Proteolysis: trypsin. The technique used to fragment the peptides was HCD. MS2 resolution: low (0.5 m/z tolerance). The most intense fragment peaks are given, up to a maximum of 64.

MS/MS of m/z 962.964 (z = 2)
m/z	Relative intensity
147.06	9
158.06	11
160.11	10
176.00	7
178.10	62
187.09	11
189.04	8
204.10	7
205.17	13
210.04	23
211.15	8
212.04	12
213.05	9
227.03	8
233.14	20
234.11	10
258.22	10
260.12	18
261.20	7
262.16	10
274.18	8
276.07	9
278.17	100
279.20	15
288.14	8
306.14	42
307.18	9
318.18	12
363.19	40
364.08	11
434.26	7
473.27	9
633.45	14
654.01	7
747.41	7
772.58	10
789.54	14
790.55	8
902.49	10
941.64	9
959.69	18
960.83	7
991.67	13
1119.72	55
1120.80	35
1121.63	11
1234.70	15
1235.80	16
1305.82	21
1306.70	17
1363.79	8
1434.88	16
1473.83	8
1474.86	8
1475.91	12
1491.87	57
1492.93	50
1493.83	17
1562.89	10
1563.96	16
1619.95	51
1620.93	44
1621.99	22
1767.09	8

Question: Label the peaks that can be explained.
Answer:
633.45,y5
789.54,y6
959.69,y8
1119.72,y9
1234.70,y10
1305.82,y11
1434.88,y12
1491.87,y13
1562.89,y14
1619.95,y15
1767.09,y16
306.14,b2
363.19,b3
434.26,b4
258.22,y2-H2O
772.58,y6-NH3
941.64,y8-H2O
1473.83,y13-H2O
288.14,b2-H2O
473.27,b5-H2O
278.17,a2
364.08,b3 iso1
790.55,y6 iso1
960.83,y8 iso1
1120.80,y9 iso1
1306.70,y11 iso1
1492.93,y13 iso1
1620.93,y15 iso1

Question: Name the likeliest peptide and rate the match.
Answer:
#1 [Carbamidomethyl]-TFGAGEADC[Carbamidomethyl]GLRPLFEK, fairly confident